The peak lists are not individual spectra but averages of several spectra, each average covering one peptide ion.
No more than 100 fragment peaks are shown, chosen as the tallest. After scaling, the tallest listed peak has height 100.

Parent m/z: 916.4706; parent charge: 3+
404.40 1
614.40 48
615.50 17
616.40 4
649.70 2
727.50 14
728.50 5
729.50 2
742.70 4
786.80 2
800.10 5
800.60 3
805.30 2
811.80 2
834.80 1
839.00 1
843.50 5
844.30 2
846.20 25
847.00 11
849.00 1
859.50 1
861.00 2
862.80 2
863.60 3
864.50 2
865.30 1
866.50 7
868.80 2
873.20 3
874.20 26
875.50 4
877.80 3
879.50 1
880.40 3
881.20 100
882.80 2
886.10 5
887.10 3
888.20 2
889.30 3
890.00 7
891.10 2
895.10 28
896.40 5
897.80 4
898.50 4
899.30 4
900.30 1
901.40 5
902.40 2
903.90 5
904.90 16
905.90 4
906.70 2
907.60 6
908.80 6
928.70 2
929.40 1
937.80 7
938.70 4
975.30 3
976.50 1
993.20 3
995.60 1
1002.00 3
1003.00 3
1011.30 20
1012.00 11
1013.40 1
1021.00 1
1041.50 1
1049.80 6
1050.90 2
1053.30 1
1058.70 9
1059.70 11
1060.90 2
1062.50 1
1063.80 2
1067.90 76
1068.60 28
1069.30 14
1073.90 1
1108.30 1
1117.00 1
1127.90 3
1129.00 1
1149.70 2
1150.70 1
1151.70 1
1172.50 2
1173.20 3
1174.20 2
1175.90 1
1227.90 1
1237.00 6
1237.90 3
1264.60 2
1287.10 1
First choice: LRQPPPC(+57.02)YLTAWDSSTFLPLQTR
How sure: very high
Mods: carbamidomethylation on C7; Molecular formula: C125H191N33O35S; Intensity explained: 30%; Bond coverage: 4 of 22; Order taken from the database: L1-D13, S15-F17, P19-R23
Ion assignments:
- 614.40: y5
- 615.50: y5 iso1
- 727.50: y6
- 728.50: y6 iso1
- 800.10: b13++
- 843.50: b14++
- 1011.30: b17++
- 1058.70: b18-H2O++
- 1067.90: b18++
- 1149.70: y10
- 1150.70: y10 iso1

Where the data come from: The material is from Rattus norvegicus. Fragmentation was done with CID. The fragment scans are low resolution (about ±0.5 m/z).